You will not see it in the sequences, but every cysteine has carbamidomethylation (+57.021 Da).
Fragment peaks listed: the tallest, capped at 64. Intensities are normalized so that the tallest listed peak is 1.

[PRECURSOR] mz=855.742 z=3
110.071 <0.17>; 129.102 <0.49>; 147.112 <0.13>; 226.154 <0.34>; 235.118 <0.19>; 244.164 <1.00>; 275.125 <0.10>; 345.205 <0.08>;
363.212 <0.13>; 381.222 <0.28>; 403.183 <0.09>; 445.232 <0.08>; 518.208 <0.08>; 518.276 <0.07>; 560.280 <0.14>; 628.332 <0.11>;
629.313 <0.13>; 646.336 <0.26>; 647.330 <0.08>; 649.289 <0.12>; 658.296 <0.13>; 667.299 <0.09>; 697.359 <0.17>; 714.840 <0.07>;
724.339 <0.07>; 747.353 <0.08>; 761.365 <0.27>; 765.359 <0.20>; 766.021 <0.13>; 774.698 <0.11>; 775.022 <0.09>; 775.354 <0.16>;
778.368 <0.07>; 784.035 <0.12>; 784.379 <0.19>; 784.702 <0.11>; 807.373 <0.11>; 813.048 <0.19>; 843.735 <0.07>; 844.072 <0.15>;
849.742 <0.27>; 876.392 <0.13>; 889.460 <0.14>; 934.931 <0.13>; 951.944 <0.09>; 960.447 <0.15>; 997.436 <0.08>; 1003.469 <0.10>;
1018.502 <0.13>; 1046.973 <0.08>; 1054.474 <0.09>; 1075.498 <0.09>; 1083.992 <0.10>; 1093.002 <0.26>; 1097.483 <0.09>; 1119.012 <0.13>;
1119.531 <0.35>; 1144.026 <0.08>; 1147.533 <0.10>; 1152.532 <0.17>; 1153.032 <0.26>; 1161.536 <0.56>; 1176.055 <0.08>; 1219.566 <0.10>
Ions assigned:
147.112 → y1 +K
244.164 → y2 +P
381.222 → y3 +H
518.276 → y4 +H
646.336 → y5 +Q
761.365 → y6 +D
889.460 → y7 +K
445.232 → y7++
1018.502 → y8 +E
560.280 → y9++ +T
934.931 → y17++
1003.469 → y18++ +H
1046.973 → y19++ +S
1119.012 → y21++ +GS
784.035 → y22+++ +L
813.048 → y23+++ +S
697.359 → b7
667.299 → b14++
960.447 → b19++
1093.002 → b21++ +QH
1161.536 → b22++ +H
129.102 → y1-H2O
226.154 → y2-H2O
363.212 → y3-H2O
629.313 → y5-NH3
1054.474 → b11-H2O
658.296 → b14-H2O++
714.840 → b15-H2O++
765.359 → b16-H2O++
1083.992 → b21-H2O++
1152.532 → b22-H2O++
849.742 → p-H2O+++
235.118 → HP internal
275.125 → HH internal
403.183 → QHH internal
518.208 → DQHH internal
110.071 → H immonium
1153.032 → b22-H2O++ 13C
Leading candidate: KSLGSSHSNSSSSSLTEKDQHHPK
Match probability: 99%
Lower-ranked matches: nothing close
Calculated mass: 2564.2215 Da
Explained intensity: 72%
Source protein: Protein FAM76B (FAM76B, Q5HYJ3)
Taxon: Homo sapiens

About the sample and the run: The sample was taken from Homo sapiens. Proteins were subjected to digestion with trypsin. Fragmented using HCD.